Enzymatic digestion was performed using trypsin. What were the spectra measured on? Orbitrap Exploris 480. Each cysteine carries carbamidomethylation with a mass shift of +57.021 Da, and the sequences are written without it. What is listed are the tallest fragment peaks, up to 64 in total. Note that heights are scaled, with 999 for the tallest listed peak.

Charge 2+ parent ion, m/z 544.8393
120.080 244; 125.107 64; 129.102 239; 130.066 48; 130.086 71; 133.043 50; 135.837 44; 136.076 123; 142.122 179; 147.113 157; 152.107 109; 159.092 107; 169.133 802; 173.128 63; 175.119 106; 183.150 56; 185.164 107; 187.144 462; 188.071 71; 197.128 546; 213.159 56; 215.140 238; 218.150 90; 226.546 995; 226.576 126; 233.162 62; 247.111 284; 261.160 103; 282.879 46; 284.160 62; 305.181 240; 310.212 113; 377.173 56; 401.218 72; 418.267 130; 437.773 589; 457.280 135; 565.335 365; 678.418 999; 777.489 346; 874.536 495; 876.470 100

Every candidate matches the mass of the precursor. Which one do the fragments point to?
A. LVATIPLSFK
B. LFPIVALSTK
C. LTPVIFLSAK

Option C. Number of matched b and y ions: 2 for A, 2 for B and 10 for C.

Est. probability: 99%
Fragment annotation: 678.418 is y6, 437.773 is y8++, 197.128 is b2-H2O, 874.536 is y8, 187.144 is a2, 565.335 is y5, 777.489 is y7, 120.080 is imm F, 305.181 is y3, 129.102 is y1-H2O, 215.140 is b2, 147.113 is y1, 457.280 is PVIF internal, 418.267 is y4, 310.212 is PVI internal, 185.164 is VI-CO internal, 261.160 is IF internal, 218.150 is y2, 130.086 is y1-NH3, 213.159 is VI internal